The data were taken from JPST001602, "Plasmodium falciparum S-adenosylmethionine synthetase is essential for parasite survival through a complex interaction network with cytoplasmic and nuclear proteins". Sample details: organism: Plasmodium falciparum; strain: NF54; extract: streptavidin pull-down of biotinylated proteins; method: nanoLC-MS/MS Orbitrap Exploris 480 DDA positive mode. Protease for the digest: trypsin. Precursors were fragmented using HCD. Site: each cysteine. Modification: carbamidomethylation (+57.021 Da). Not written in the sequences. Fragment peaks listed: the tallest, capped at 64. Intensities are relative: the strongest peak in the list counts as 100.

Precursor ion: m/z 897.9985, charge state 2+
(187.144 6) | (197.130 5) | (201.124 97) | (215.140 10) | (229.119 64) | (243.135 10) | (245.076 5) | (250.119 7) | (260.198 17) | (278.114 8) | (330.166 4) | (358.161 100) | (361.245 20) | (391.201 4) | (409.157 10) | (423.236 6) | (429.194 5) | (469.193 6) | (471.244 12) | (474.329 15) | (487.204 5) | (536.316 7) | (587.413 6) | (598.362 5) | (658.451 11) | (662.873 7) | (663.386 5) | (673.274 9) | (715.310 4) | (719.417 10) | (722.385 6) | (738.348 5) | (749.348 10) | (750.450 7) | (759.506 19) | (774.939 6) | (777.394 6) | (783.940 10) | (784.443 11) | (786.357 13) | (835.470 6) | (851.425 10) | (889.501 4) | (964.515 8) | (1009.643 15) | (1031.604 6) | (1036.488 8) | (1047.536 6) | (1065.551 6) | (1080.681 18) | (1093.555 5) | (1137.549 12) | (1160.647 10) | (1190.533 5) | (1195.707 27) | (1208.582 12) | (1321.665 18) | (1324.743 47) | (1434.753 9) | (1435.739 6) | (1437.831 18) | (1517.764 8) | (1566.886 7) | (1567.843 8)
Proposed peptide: DIEIEDAIHTAILTLK
Posterior probability: 0.90
Alternatives: DLELEDAIHTAILTLK (confidence 0.05)
The sequence fits with Ile and with Leu.
Mods: none
Molecular formula: C80H135N19O27
Monoisotopic mass: 1793.9775 Da
Precursor error: +2.8 ppm
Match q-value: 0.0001
Observed mass: 1793.982 Da
Order not fixed by the main ion series: D1-I2, I8-H9, L15-K16
Peak labels (top candidate): 260.198 [y2]; 361.245 [y3]; 474.329 [y4]; 587.413 [y5]; 658.451 [y6]; 759.506 [y7]; 1009.643 [y9]; 1080.681 [y10]; 1195.707 [y11]; 598.362 [y11++]; 1324.743 [y12]; 662.873 [y12++]; 1437.831 [y13]; 719.417 [y13++]; 1566.886 [y14]; 783.940 [y14++]; 229.119 [b2]; 358.161 [b3]; 471.244 [b4]; 715.310 [b6]; 786.357 [b7]; 1036.488 [b9]; 1137.549 [b10]; 1208.582 [b11]; 1321.665 [b12]; 1434.753 [b13]; 774.939 [y14-H2O++]; 1517.764 [b14-H2O]; 201.124 [a2]; 330.166 [a3]; 187.144 [LT-CO internal]; 197.130 [LT-H2O internal]; 215.140 [LT internal]; 243.135 [IE internal]; 245.076 [ED internal]; 423.236 [AIHT internal]; 487.204 [EIED internal]; 784.443 [y14++ isotope]